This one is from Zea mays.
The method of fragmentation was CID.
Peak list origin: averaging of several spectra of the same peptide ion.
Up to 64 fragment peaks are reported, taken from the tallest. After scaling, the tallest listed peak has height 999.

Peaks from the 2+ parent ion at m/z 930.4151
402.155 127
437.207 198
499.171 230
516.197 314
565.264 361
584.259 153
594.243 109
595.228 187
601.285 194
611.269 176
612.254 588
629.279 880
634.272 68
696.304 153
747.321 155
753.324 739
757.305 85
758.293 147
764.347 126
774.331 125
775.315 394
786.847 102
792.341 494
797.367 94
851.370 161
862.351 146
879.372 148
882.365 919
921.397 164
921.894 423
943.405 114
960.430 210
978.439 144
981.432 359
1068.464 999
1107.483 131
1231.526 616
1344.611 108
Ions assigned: 437.21: y3 +FDR, 565.26: y4 +Q, 696.30: y5 +M, 753.32: y6 +G, 882.37: y7 +E, 981.43: y8 +V, 1068.46: y9 +S, 1231.53: y10 +Y, 1344.61: y11 +L, 786.85: y13++ +NN, 851.37: y14++ +E, 402.16: b4, 516.20: b5 +N, 629.28: b6 +L, 792.34: b7 +Y, 879.37: b8 +S, 978.44: b9 +V, 1107.48: b10 +E, 499.17: b5-NH3, 611.27: b6-H2O, 612.25: b6-NH3, 774.33: b7-H2O, 775.32: b7-NH3, 862.35: b8-NH3, 960.43: b9-H2O, 601.29: a6, 764.35: a7, 921.40: precursor-H2O++, 921.89: precursor-NH3++
Likeliest peptide: SAENNLYSVEGMQFDR
How sure: secure
Modifications: none
Chemical formula: C78H118N22O29S
Residues the ladder does not order: S1-A2, F14-R16